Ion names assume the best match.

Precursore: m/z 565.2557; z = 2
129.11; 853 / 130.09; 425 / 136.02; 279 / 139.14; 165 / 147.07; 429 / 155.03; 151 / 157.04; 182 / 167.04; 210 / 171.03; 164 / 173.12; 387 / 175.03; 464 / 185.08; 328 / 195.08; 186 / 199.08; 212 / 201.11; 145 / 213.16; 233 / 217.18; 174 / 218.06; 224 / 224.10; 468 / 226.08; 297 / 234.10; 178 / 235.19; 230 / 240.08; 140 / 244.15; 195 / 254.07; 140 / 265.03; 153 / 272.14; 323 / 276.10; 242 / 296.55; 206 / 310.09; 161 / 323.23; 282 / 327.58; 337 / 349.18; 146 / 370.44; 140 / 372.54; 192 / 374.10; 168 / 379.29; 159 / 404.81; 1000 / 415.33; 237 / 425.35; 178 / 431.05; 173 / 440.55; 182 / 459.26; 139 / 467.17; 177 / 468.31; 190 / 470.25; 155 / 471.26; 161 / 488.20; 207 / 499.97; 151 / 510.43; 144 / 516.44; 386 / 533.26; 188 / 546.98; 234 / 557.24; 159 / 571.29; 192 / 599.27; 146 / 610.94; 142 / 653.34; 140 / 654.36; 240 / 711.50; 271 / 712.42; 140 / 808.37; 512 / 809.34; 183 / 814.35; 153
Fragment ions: 175.03 (y_1); 272.14 (y_2); 470.25 (y_4); 557.24 (y_5); 654.36 (y_6); 327.58 (y_6^2); 808.37 (y_8); 404.81 (y_8^2); 265.03 (b_2); 157.04 (y_1-H2O); 167.04 (b_2-H3PO4); 224.10 (b_3-H3PO4); 516.44 (parent-H3PO4^2); 809.34 (y_8 iso1)
Peptide matches:
#1 S(ph)PGPGPSPTPR (confidence 0.99)
Modifications: phosphorylation on S1; Elemental formula: C45H73N14O18P; Precursor mass error: +0.3 ppm; Intensity explained: 31%; Bonds covered: 7 of 10; Source protein: Calmodulin-regulated spectrin-associated protein 3 (Camsap3, Q80VC9); Protein positions: 767-777; Species: Mus musculus; Measured neutral mass: 1128.497 Da; Order not shown by the fragments: S1-P2, P4-G5, P8-T9

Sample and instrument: Source organism: Mus musculus. Measurements were performed with Orbitrap Fusion Lumos as the instrument. The fragment scans are low resolution (about ±0.5 m/z).